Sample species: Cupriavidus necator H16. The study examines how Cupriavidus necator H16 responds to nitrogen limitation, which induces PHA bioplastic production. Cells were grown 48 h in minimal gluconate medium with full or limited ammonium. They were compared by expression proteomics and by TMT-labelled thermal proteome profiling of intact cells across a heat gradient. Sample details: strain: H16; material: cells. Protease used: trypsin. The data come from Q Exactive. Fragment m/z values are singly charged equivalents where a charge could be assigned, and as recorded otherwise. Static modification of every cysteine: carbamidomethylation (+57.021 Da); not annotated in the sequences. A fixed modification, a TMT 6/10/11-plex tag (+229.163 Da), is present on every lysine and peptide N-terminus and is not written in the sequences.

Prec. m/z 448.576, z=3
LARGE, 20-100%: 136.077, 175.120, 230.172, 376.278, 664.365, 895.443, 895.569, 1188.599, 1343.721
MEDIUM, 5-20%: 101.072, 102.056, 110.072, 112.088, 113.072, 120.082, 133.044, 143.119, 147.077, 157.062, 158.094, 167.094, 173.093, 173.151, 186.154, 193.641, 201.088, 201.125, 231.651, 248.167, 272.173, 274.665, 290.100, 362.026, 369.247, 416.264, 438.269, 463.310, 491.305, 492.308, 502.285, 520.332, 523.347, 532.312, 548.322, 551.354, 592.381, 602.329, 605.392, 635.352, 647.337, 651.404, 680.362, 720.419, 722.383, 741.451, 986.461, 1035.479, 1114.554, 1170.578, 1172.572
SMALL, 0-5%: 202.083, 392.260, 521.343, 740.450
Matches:
1. RYDCGSK, 0.99
Modifications: only the fixed ones
Chemical formula: C51[13C]8H96N14[15N]2O17S
Theoretical neutral mass: 1342.7069 Da
Bond coverage: 5 of 6
Species: Cupriavidus necator
Neutral mass: 1342.706 Da
Marked peaks:
376.278 → y1
463.310 → y2
520.332 → y3
680.362 → y4
193.641 → b1++
664.365 → b3
532.312 → b2-NH3
647.337 → b3-NH3
521.343 → a2
1343.721 → precursor
112.088 → imm. R-NH3
133.044 → imm. C(cam)
136.077 → imm. Y
230.172 → tag ion